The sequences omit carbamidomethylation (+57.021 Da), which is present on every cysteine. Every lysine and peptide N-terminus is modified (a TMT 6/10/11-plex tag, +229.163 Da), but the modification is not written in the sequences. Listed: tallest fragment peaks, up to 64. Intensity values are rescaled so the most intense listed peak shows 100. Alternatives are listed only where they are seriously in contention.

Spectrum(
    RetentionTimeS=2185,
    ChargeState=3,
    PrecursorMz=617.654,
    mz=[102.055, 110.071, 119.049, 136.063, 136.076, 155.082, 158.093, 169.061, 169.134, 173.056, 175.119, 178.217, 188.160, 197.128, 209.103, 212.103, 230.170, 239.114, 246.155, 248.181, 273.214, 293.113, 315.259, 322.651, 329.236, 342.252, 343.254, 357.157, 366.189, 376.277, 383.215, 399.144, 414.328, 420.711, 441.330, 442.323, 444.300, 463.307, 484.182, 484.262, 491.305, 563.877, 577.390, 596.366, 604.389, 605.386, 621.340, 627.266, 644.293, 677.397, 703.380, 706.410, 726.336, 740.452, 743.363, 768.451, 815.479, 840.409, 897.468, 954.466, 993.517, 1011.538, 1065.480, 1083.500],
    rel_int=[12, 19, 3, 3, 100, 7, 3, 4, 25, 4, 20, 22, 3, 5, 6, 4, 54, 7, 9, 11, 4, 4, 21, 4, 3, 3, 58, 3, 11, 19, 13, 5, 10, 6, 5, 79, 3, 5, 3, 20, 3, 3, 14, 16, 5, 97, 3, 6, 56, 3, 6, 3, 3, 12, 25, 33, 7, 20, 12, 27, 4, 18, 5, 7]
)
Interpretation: LVYYEGGPVCTHAR (99%)
Mods: only the fixed ones; Chemical formula: C80[13C]4H128N21[15N]O23S; Monoisotopic mass: 1849.9348 Da; Explained intensity: 84%; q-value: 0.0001
Peak assignments: 102.055 [Imm-E], 110.071 [Imm-H], 136.076 [Imm-Y], 155.082 [int. GP], 158.093 [y1-NH3], 169.134 [int. PV-CO], 175.119 [y1], 197.128 [int. PV], 209.103 [int. HA], 212.103 [int. GGP], 230.170 [whole tag], 239.114 [int. TH], 246.155 [y2], 293.113 [int. YE], 315.259 [a1], 322.651 [y5++], 343.254 [b1], 357.157 [int. PVC], 366.189 [y3-NH3], 383.215 [y3], 399.144 [int. CTH], 414.328 [a2], 420.711 [y7++], 442.323 [b2], 484.262 [y4], 577.390 [a3], 605.386 [b3], 627.266 [y5-NH3], 644.293 [y5], 726.336 [y6-NH3], 740.452 [a4], 743.363 [y6], 768.451 [b4], 840.409 [y7], 954.466 [y9], 993.517 [b7-H2O], 1011.538 [b7], 1065.480 [y10-H2O], 1083.500 [y10]

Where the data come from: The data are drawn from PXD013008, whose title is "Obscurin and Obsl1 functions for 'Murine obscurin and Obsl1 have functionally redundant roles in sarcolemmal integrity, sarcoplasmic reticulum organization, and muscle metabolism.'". Species sampled: Mus musculus. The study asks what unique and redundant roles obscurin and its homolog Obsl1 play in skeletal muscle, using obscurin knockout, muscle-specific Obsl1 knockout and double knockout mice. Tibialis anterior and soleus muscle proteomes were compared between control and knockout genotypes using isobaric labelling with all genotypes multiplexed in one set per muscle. The sample: run type: fraction series; material: soleus muscle. The digest was prepared with trypsin. Acquisition: HCD on LTQ Orbitrap Elite.